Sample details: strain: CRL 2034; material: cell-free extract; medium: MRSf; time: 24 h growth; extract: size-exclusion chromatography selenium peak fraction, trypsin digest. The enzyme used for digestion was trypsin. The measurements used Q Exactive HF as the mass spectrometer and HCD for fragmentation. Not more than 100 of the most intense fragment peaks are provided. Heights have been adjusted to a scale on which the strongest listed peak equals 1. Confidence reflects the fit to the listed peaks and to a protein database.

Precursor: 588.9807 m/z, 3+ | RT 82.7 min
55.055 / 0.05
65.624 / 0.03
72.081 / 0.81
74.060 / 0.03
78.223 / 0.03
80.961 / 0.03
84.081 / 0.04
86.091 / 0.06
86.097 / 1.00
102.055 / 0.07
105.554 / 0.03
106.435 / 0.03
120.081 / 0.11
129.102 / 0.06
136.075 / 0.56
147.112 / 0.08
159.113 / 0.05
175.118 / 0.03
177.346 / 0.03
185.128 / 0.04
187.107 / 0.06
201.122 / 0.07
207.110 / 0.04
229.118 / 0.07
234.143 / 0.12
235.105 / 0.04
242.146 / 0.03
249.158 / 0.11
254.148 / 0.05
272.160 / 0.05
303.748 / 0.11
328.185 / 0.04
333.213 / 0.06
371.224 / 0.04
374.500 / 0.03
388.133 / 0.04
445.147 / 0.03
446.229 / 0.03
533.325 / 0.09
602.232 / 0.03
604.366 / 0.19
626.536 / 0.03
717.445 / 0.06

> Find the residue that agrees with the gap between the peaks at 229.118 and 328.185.
The gap equals 99.067 and corresponds to valine (V), which has a residue mass of 99.068.

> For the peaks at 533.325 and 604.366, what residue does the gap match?
Observed difference: 71.041. Matching residue: alanine (A). Residue mass: 71.037.

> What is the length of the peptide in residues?
The peptide is 16 residues long.

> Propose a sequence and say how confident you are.
- LDVEEEVAYIASLVSK	0.99

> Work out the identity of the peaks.
* 147.112 = y1 +K
* 74.060 = y1^2
* 234.143 = y2 +S
* 333.213 = y3 +V
* 533.325 = y5 +SL
* 604.366 = y6 +A
* 717.445 = y7 +I
* 229.118 = b2 +LD
* 328.185 = b3 +V
* 129.102 = y1-H2O
* 201.122 = a2
* 159.113 = int. VS-CO
* 185.128 = int. IA
* 187.107 = int. VS
* 207.110 = int. AY-CO
* 235.105 = int. AY
* 254.148 = int. IAS-H2O
* 272.160 = int. IAS
* 388.133 = int. EEE
* 72.081 = Imm-V
* 84.081 = Imm-K-NH3
* 86.097 = Imm-L/I
* 102.055 = Imm-E
* 136.075 = Imm-Y

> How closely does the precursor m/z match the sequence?
The m/z should be 588.9804 in theory, so the error is +0.6 ppm.

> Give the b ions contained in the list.
b2 and b3.

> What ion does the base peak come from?
The signal at m/z 86.097 is annotated Imm-L/I: the immonium ion of leucine or isoleucine.

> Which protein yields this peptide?
Methionine--tRNA ligase (metG, A0A3F3HG39), residues 527 to 542.